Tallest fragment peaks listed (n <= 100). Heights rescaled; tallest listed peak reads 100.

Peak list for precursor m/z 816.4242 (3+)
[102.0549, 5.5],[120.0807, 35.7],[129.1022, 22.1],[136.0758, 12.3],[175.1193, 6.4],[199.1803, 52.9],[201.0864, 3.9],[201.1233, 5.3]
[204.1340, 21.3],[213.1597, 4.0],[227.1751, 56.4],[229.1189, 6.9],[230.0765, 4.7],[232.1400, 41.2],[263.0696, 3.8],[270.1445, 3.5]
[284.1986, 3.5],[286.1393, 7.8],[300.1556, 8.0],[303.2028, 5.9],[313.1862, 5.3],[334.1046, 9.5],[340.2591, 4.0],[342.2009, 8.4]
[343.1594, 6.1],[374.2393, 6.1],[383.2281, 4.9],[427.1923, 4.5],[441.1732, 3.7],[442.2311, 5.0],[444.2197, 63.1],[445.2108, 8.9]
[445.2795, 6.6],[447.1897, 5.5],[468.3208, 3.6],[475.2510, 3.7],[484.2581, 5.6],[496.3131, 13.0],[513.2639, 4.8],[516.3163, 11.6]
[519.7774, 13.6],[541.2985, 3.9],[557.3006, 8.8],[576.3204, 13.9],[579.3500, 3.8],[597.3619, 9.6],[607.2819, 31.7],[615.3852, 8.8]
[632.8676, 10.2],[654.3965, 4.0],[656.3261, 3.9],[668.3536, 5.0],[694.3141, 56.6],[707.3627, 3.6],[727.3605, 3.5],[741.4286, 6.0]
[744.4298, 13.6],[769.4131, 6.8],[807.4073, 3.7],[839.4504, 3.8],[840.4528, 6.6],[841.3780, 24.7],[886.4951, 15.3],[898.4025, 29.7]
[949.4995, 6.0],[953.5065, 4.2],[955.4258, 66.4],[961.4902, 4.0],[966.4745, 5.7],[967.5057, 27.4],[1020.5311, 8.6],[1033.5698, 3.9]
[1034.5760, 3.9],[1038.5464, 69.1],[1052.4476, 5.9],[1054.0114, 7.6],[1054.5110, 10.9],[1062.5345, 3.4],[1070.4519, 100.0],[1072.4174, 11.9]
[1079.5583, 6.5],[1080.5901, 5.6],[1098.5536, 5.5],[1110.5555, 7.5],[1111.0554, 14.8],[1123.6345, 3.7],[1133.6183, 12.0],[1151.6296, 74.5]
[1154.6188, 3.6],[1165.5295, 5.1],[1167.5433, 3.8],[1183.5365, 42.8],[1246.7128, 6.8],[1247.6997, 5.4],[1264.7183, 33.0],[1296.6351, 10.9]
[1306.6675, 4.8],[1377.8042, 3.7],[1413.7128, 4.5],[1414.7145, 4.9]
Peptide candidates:
  APTLLTGPSEALLIDGGFSYPDGR [99%]
Modifications: none
Share of listed intensity explained: 62%
Backbone bonds with an ion: 17 of 23
Observed mass: 2446.251 Da
Peak assignments: 102.0549 [Imm-E], 120.0807 [Imm-F], 136.0758 [Imm-Y], 175.1193 [y1], 201.0864 [EA internal], 201.1233 [ID-CO internal], 229.1189 [ID internal], 230.0765 [DGG internal], 232.1400 [y2], 270.1445 [b3], 286.1393 [IDG internal], 342.2009 [LID internal], 343.1594 [TGPS internal], 383.2281 [b4], 427.1923 [y4-NH3], 444.2197 [y4], 468.3208 [a5], 496.3131 [b5], 579.3500 [b6-H2O], 597.3619 [b6], 607.2819 [y5], 694.3141 [y6], 841.3780 [y7], 898.4025 [y8], 949.4995 [b10-H2O], 955.4258 [y9], 967.5057 [b10], 1020.5311 [b11-H2O], 1038.5464 [b11], 1052.4476 [y10-H2O], 1070.4519 [y10], 1123.6345 [a12], 1133.6183 [b12-H2O], 1151.6296 [b12], 1165.5295 [y11-H2O], 1183.5365 [y11], 1246.7128 [b13-H2O], 1264.7183 [b13], 1377.8042 [b14]
Likely also present: LLLGEGVEKEETDFAAEVAAAVKG, charge 3, m/z 816.10; its peaks: 204.1340 [y2], 227.1751 [b2], 303.2028 [y3], 340.2591 [b3], 374.2393 [y4], 445.2795 [y5], 516.3163 [y6], 615.3852 [y7], 886.4951 [y10], 1033.5698 [y11], 1413.7128 [b13]

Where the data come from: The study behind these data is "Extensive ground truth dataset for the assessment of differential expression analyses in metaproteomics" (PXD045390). Digest: trypsin. Spectra were recorded on Orbitrap Exploris 480 using HCD fragmentation.